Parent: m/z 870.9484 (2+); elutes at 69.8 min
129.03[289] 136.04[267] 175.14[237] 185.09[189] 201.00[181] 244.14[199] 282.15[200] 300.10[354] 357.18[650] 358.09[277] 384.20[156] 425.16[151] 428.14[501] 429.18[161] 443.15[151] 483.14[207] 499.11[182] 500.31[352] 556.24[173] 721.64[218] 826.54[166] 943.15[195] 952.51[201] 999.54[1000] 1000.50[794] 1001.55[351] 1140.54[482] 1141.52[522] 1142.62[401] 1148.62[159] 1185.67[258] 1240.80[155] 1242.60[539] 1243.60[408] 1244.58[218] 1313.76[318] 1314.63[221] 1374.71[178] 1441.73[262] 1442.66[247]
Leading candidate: [Acetyl]-ASVGAAGWPELEKVER (0.99)
Theoretical neutral mass: 1739.8842 Da
Matched intensity: 60%
Bonds covered: 8 of 15
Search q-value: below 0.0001
From protein: Leucine rich repeat containing 47 L homeolog (lrrc47.L, Q7T0Y0)
Identified fragments: 175.14 = y1, 201.00 = b2, 282.15 = b3-H2O, 300.10 = b3, 357.18 = b4, 428.14 = b5, 429.18 = b5 13C, 499.11 = b6, 500.31 = y8++, 556.24 = b7, 721.64 = y13++, 999.54 = y8, 1000.50 = y8 13C, 1185.67 = y9, 1242.60 = y10, 1243.60 = y10 13C, 1313.76 = y11, 1314.63 = y11 13C, 1441.73 = y13, 1442.66 = y13 13C

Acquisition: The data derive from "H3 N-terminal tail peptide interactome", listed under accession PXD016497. Species of origin: Xenopus laevis. The sample: material: egg extract; extract: biotinylated H3.3 N-terminal tail peptide pull-down, streptavidin beads. The proteins were cleaved with trypsin. Instrument and fragmentation method: Orbitrap Fusion, HCD. Low-resolution MS/MS; allow 0.5 m/z on fragment masses.